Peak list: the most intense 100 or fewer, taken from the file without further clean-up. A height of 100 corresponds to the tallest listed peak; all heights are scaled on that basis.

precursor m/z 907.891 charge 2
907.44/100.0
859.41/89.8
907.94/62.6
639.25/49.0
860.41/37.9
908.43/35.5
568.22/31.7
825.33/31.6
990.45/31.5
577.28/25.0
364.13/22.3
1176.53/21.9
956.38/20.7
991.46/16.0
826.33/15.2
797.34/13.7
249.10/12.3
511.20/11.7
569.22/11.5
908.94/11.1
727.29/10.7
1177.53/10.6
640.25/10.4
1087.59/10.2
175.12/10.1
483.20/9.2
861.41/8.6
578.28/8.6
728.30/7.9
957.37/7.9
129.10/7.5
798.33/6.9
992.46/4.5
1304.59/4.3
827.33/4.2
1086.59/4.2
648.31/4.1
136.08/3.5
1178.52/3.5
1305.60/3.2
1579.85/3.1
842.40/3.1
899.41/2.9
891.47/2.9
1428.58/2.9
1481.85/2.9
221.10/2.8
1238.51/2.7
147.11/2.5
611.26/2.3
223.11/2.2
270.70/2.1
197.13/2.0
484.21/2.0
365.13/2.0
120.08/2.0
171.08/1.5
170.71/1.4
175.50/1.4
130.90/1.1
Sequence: [Gln->pyro-Glu]-QHDFGAWMPNAPSSMR
Est. probability: 99%
Next best: none close
Modifications: cyclisation to pyroglutamate on the N-terminus
Monoisotopic mass: 1813.7665 Da
Backbone bonds with an ion: 10 of 15
Protein match: Hydroperoxide isomerase ALOXE3 (ALOXE3, Q9BYJ1)
Protein positions: 595-610
Measured neutral mass: 1813.767 Da
Order not fixed by the main ion series: Q1-H2, P9-N10, P12-M15
Ion assignments: 120.08 Imm-F, 175.12 y1, 221.10 a2, 249.10 b2, 364.13 b3, 365.13 b3 M+1, 483.20 a4, 511.20 b4, 568.22 b5, 569.22 b5 M+1, 577.28 y5, 578.28 y5 M+1, 611.26 a6, 639.25 b6, 640.25 b6 M+1, 648.31 y6, 797.34 a7, 825.33 b7, 826.33 b7 M+1, 859.41 y8, 860.41 y8 M+1, 861.41 y8 M+2, 956.38 b8, 990.45 y9, 991.46 y9 M+1, 992.46 y9 M+2, 1176.53 y10, 1177.53 y10 M+1, 1238.51 b11, 1304.59 y12, 1305.60 y12 M+1

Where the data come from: In terms of species, the sample is from Homo sapiens. The peptide ions were fragmented by HCD.